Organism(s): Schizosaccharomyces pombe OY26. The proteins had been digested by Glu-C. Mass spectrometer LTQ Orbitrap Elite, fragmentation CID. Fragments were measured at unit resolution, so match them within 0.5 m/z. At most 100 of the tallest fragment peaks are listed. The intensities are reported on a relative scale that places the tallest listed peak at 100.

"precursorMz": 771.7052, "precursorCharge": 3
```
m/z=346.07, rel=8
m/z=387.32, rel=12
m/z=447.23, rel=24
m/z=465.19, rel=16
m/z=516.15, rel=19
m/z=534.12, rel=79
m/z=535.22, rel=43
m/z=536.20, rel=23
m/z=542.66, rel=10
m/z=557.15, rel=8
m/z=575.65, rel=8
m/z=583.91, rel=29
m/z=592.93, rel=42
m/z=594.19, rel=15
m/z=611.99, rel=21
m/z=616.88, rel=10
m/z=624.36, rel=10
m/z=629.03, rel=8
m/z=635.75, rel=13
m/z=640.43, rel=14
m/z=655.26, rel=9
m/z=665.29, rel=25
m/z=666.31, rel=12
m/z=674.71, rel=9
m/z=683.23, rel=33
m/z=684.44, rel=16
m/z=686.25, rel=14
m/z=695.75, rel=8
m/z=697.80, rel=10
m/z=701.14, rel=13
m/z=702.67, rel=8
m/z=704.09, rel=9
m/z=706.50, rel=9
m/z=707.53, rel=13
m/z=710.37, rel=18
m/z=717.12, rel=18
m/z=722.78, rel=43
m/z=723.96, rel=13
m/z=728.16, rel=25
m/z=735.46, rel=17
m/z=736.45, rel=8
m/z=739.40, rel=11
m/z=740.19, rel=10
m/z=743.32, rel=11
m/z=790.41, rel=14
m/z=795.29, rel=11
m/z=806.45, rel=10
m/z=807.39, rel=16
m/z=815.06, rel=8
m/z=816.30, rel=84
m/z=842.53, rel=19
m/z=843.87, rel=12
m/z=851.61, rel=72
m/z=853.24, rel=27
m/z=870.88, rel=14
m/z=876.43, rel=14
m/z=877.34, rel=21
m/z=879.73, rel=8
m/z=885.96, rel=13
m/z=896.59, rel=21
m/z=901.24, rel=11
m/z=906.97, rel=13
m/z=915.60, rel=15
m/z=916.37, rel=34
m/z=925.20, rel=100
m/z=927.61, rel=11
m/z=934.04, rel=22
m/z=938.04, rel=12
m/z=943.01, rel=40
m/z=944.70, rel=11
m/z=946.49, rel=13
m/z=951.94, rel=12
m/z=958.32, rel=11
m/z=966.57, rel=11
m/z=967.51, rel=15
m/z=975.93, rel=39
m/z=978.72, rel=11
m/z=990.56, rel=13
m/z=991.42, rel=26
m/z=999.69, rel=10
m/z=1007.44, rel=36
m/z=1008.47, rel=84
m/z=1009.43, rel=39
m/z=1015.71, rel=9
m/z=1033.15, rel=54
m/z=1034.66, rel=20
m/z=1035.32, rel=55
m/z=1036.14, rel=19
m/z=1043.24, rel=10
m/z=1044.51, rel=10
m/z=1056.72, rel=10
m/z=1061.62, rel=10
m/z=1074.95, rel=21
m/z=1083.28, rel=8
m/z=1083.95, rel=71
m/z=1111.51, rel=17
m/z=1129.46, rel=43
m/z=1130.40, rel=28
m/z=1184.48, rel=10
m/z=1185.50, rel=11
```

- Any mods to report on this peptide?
  No, nothing to report.

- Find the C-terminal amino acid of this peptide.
  That is glutamate (E).

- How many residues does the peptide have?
  Peptide length = 21 residues.

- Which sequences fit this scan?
  IIANDQGNRTTPSYVAFTDTE (99%)

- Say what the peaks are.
  b17^2+ 925.20; b15^2+ 816.30; y18^2+ 1008.47; b16^2+ 851.61; b20^2+ 1083.95; b19^2+ 1033.15; y10 1129.46; b11^2+ 592.93; b18^2+ 975.93; y6 683.23; y10 isotope 1130.40; y4 465.19; b11 1184.48; b6 655.26

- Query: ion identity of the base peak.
  Assignment for m/z 925.20: b17^2+, i.e. the first 17 residues (IIANDQGNRTTPSYVAF), charge 2+.

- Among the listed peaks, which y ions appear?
  y4, y6, y10 and y18.